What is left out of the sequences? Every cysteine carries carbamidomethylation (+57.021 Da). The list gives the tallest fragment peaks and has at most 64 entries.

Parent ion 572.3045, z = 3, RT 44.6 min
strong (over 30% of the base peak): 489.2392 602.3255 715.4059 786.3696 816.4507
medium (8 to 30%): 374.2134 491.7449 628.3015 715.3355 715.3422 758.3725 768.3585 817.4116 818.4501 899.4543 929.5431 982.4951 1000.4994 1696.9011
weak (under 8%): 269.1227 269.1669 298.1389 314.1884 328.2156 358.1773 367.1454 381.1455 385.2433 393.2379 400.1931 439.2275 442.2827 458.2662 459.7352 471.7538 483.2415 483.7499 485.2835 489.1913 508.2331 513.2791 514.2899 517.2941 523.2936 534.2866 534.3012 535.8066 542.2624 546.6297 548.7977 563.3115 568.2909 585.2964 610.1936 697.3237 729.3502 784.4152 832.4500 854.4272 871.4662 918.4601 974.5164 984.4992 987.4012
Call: RDAGLDSALTLLDAQR (firm, 99%)
Chemical formula: C71H123N23O26 | Bond coverage: 10 of 15 | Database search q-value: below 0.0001 | Protein's organism: Caulobacter vibrioides | Precursor neutral mass: 1713.892 Da | Order taken from the database: R1-G4, A14-R16
Peak labels: 374.2134 [y3], 400.1931 [b4], 485.2835 [a5], 489.2392 [y4], 491.7449 [b10-H2O^2], 513.2791 [b5], 585.2964 [y5-NH3], 602.3255 [y5], 628.3015 [b6], 697.3237 [b7-H2O], 715.3355 [b7], 715.4059 [y6], 758.3725 [a8], 768.3585 [b8-H2O], 786.3696 [b8], 816.4507 [y7], 899.4543 [b9], 929.5431 [y8], 982.4951 [b10-H2O], 1000.4994 [b10]

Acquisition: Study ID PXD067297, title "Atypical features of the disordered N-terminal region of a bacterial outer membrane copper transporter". Origin (species): Caulobacter vibrioides NA1000. Sample details: strain: NA1000; medium: PYE. Protein cleavage by trypsin. Instrument = timsTOF Pro.